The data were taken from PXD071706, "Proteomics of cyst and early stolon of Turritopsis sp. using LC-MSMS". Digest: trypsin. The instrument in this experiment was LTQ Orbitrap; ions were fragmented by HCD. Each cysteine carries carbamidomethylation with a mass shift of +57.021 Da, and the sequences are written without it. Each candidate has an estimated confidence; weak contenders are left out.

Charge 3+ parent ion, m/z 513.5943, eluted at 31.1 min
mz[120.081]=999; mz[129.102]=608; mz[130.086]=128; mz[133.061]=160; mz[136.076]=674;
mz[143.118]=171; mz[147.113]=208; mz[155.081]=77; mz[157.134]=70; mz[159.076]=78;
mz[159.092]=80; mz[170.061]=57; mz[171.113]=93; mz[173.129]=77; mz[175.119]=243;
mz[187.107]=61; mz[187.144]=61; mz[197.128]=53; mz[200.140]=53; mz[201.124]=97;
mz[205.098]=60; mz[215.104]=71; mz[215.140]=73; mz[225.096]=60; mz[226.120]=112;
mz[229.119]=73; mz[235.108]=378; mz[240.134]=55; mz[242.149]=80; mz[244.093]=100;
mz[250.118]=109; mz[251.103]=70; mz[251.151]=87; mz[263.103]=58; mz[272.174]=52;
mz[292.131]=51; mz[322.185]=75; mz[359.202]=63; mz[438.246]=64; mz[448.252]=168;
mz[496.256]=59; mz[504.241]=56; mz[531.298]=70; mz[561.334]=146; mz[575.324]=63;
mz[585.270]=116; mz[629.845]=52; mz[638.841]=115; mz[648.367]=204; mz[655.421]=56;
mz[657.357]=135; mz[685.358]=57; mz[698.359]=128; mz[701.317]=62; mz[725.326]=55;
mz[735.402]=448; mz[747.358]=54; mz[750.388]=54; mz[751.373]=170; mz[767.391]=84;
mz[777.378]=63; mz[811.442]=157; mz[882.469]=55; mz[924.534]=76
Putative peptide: DFGASHIIIGHSER
Certainty: secure, 99%
Modifications: none
Chemical formula: C67H103N21O21
Mass error: -1.7 ppm
Share of listed intensity explained: 28%
Ions assigned:
mz[120.081]=999 [Imm-F]; mz[129.102]=608 [?]; mz[130.086]=128 [?]; mz[133.061]=160 [?]; mz[136.076]=674 [?];
mz[143.118]=171 [?]; mz[147.113]=208 [?]; mz[155.081]=77 [?]; mz[157.134]=70 [?]; mz[159.076]=78 [?];
mz[159.092]=80 [?]; mz[170.061]=57 [?]; mz[171.113]=93 [?]; mz[173.129]=77 [?]; mz[175.119]=243 [y1];
mz[187.107]=61 [?]; mz[187.144]=61 [?]; mz[197.128]=53 [?]; mz[200.140]=53 [?]; mz[201.124]=97 [?];
mz[205.098]=60 [?]; mz[215.104]=71 [?]; mz[215.140]=73 [?]; mz[225.096]=60 [?]; mz[226.120]=112 [?];
mz[229.119]=73 [?]; mz[235.108]=378 [a2]; mz[240.134]=55 [?]; mz[242.149]=80 [?]; mz[244.093]=100 [?];
mz[250.118]=109 [?]; mz[251.103]=70 [?]; mz[251.151]=87 [?]; mz[263.103]=58 [b2]; mz[272.174]=52 [?];
mz[292.131]=51 [a3]; mz[322.185]=75 [?]; mz[359.202]=63 [?]; mz[438.246]=64 [?]; mz[448.252]=168 [?];
mz[496.256]=59 [?]; mz[504.241]=56 [?]; mz[531.298]=70 [y9++]; mz[561.334]=146 [?]; mz[575.324]=63 [?];
mz[585.270]=116 [y5]; mz[629.845]=52 [?]; mz[638.841]=115 [y12++]; mz[648.367]=204 [?]; mz[655.421]=56 [?];
mz[657.357]=135 [?]; mz[685.358]=57 [?]; mz[698.359]=128 [y6]; mz[701.317]=62 [?]; mz[725.326]=55 [?];
mz[735.402]=448 [?]; mz[747.358]=54 [?]; mz[750.388]=54 [?]; mz[751.373]=170 [?]; mz[767.391]=84 [?];
mz[777.378]=63 [?]; mz[811.442]=157 [y7]; mz[882.469]=55 [?]; mz[924.534]=76 [y8]